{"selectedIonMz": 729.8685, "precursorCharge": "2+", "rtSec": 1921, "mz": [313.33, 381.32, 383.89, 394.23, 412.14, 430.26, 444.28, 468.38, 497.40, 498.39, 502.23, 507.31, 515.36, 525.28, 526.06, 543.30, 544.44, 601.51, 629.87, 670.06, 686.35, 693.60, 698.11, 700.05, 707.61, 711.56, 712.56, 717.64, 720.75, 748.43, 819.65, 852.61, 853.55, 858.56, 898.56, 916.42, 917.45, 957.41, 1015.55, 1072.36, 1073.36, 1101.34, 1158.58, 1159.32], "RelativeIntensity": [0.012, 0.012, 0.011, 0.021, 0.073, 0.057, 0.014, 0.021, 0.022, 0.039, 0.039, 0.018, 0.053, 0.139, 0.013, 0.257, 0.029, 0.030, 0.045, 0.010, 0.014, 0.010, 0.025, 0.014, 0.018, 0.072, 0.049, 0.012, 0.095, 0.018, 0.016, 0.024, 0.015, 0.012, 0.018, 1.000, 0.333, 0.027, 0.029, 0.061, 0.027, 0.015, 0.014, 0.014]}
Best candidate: ISGEGVPAM(ox)VGSGPGK
Estimated confidence: confident, 99%
Mods: oxidation on M9 | Molecular formula: C61H103N17O22S | Calculated mass: 1457.7184 Da | Intensity explained: 75% | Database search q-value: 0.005 | Protein: McrD (methyl-coenzyme M reductase operon protein D) (mcrD, A0AAT8XUI9) | Neutral mass: 1457.722 Da | Residues the ladder does not order: I1-S2, G3-G5, P7-A8, M9-V10, G11-G13, P14-K16
Ion assignments:
502.23  y6
916.42  y10
1015.55  y11 +V
629.87  y14^2 +GEG
543.30  b6
711.56  b8 +PA
957.41  b10 +M(ox)V
1158.58  b13 +GSG
525.28  b6-H2O
515.36  a6
720.75  p-H2O^2
544.44  b6 M+1
917.45  y10 M+1

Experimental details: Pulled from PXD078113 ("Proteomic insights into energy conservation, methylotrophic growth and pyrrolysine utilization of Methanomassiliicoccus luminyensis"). This one is from Methanomassiliicoccus luminyensis B10. Sample conditions: strain: B10 (DSM 25720); material: cell pellet; medium: Mpt1 medium with 16.7 mM trimethylamine; setting: anoxic batch culture, H2/CO2 80:20, 37 °C, dark; time: early exponential growth phase; extract: whole-cell protein, SDS-PAGE in-gel digest. Digestion was done with trypsin. Recorded with CID fragmentation (instrument: LTQ Orbitrap). Low-resolution MS/MS; allow 0.5 m/z on fragment masses.